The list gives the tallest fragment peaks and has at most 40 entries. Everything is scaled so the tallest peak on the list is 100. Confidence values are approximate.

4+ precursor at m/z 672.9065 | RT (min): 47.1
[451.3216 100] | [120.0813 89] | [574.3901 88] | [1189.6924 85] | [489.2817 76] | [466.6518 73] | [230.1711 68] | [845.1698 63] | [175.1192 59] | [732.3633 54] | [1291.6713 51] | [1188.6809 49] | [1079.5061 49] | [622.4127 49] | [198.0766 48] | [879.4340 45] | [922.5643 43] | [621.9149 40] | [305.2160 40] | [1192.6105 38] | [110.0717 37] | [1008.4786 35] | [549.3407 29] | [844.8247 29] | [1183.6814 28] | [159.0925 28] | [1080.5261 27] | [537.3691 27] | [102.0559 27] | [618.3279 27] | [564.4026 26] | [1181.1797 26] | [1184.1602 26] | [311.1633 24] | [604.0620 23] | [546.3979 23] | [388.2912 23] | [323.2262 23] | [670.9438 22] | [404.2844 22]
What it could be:
1. [TMTpro]-K[TMTpro]IK[TMTpro]DVLAEFNEGGSLR (prob. 0.99)
PTMs: a TMTpro tag on the N-terminus, a TMTpro tag on K1 and a TMTpro tag on K3; Calculated mass: 2687.5792 Da; Precursor error: +6.6 ppm; Share of listed intensity explained: 41%; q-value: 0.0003; Protein: Diacylglycerol kinase gamma (Dgkg, Q91WG7); Measured neutral mass: 2687.597 Da; Stretches of unproven order: K1-D4, G12-L15
Peak labels:
- 102.0559: imm E
- 120.0813: imm F
- 175.1192: y1
- 305.2160: intact tag
- 466.6518: b4^3
- 489.2817: y5
- 537.3691: b6^3
- 604.0620: b8^3
- 618.3279: y6
- 732.3633: y7
- 879.4340: y8
- 1008.4786: y9
- 1079.5061: y10
- 1192.6105: y11
- 1291.6713: y12

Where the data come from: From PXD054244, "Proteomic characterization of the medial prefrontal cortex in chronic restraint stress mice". The biological material was derived from Mus musculus. Sample conditions: material: medial prefrontal cortex. Proteins were proteolysed with trypsin. Spectrometer: Orbitrap Fusion Lumos.